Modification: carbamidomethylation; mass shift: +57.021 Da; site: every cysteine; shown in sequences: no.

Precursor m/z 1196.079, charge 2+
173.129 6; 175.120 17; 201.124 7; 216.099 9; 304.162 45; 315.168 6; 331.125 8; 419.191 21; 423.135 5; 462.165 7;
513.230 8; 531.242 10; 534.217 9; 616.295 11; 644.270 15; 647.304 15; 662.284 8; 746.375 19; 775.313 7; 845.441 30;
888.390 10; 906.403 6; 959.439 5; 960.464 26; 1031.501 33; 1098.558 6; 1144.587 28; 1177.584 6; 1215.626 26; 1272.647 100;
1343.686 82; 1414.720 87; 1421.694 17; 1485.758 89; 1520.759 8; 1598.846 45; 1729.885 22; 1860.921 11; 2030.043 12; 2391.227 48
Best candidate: TVNTDMMLAAAGALADVVLDDER [very strong, 99%]
Matched intensity: 88% | Backbone bonds with an ion: 20 of 22 | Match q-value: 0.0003 | Taxon: Streptomyces rimosus | Observed mass: 2390.143 Da | Stretches of unproven order: T1-V2, T4-D5
Annotation:
y12	1272.647
y15	1485.758
y14	1414.720
y13	1343.686
y16	1598.846
y2	304.162
y9	1031.501
y7	845.441
y10	1144.587
y11	1215.626
y8	960.464
y17	1729.885
y3	419.191
y6	746.375
y1	175.120
b6-H2O	644.270
y5	647.304
y18	1860.921
b5	531.242
b8-H2O	888.390
y4	534.217
int(NT)	216.099
int(NTD)	331.125
b5-H2O	513.230
b6	662.284
b2	201.124
b7-H2O	775.313
int(NTDM)	462.165
b3	315.168
a2	173.129
b8	906.403
b9-H2O	959.439

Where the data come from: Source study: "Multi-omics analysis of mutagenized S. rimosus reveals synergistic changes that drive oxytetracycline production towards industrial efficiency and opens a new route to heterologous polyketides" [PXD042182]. Species sampled: Streptomyces rimosus subsp. rimosus. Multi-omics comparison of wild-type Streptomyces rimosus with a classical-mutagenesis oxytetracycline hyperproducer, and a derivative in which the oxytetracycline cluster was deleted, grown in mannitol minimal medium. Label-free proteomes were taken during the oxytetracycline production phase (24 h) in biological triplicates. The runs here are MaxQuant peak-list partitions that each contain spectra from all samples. Experimental condition: material: cells. The sample was digested using trypsin. Spectra were acquired on Q Exactive HF. Where isotope peaks gave a fragment's charge, it was converted to its singly charged m/z.